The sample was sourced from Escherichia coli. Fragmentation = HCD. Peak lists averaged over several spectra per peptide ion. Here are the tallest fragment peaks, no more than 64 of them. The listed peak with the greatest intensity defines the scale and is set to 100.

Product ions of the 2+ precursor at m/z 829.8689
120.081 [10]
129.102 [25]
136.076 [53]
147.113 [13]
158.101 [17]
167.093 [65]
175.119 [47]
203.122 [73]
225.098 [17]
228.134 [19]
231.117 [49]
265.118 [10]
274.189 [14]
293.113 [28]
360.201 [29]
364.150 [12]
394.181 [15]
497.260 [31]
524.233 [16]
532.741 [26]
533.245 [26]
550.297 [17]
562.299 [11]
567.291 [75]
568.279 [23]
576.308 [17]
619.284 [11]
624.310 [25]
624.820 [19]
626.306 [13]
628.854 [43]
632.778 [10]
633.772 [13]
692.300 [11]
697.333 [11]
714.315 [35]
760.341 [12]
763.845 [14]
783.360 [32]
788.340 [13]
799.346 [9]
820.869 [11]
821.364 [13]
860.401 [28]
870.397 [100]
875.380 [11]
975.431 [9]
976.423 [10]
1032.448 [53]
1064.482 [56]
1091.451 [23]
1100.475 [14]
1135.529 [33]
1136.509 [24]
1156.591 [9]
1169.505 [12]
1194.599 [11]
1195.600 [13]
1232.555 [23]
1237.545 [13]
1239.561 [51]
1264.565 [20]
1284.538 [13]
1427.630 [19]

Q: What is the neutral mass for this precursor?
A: 1657.723 Da, found by subtracting 1.00728 from the m/z and multiplying the difference by 2.

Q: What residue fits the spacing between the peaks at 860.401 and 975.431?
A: The step is 115.030; aspartate (D) has residue mass 115.027 and matches it.

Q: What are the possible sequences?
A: LNFS[Formyl]HGDYAEHGQR
Match confidence: 99%

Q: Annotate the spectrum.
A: 175.119: y1 | 360.201: y3 | 497.260: y4 | 626.306: y5 | 697.333: y6 | 860.401: y7 | 975.431: y8 | 1032.448: y9 | 1169.505: y10 | 1284.538: y11 | 228.134: b2 | 799.346: b7 | 633.772: y11-H2O(2+) | 820.869: parent-H2O(2+) | 821.364: parent-NH3(2+) | 364.150: internal YAE | 120.081: Imm-F | 136.076: Imm-Y | 976.423: y8 M+1

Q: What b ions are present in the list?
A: b2 and b7.

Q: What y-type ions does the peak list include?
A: y1, y3, y4, y5, y6, y7, y8, y9, y10 and y11.

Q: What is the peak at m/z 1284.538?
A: m/z 1284.538 is identified as y11, representing the last 11 residues (SHGDYAEHGQR), charge 1+.